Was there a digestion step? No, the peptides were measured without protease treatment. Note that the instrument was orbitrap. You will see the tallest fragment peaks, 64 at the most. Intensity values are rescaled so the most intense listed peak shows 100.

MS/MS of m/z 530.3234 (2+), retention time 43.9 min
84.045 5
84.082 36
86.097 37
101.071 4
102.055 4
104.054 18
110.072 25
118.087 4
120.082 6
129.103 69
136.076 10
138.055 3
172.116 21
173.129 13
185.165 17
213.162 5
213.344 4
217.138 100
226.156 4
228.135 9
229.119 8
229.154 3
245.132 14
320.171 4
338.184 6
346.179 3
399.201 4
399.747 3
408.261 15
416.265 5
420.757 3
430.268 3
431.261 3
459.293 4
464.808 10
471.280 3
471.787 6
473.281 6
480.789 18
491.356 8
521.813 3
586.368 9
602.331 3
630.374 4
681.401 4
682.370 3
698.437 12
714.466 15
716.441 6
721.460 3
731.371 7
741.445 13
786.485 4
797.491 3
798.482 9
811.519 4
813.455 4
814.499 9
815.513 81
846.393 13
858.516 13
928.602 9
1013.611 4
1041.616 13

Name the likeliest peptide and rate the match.
MITKRLAQV (confidence 0.99)

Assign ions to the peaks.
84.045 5 immonium Q-17
84.082 36 immonium K-17
86.097 37 immonium L/I
101.071 4 immonium Q
102.055 4 ?
104.054 18 immonium M
110.072 25 ?
118.087 4 y1
120.082 6 ?
129.103 69 ?
136.076 10 ?
138.055 3 ?
172.116 21 ?
173.129 13 ?
185.165 17 ?
213.162 5 ?
213.344 4 ?
217.138 100 a2
226.156 4 ?
228.135 9 y2-18
229.119 8 y2-17
229.154 3 ?
245.132 14 b2
320.171 4 ?
338.184 6 ?
346.179 3 b3
399.201 4 ?
399.747 3 y7-17^2
408.261 15 y7^2
416.265 5 ?
420.757 3 ?
430.268 3 y4
431.261 3 ?
459.293 4 ?
464.808 10 y8^2
471.280 3 ?
471.787 6 b8^2
473.281 6 ?
480.789 18 ?
491.356 8 ?
521.813 3 parent-17^2
586.368 9 y5
602.331 3 ?
630.374 4 b5
681.401 4 ?
682.370 3 ?
698.437 12 ?
714.466 15 y6
716.441 6 ?
721.460 3 ?
731.371 7 ?
741.445 13 ?
786.485 4 ?
797.491 3 y7-18
798.482 9 y7-17
811.519 4 ?
813.455 4 ?
814.499 9 b7
815.513 81 y7
846.393 13 ?
858.516 13 ?
928.602 9 y8
1013.611 4 ?
1041.616 13 ?

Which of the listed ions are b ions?
b2, b3, b5, b7 and b8.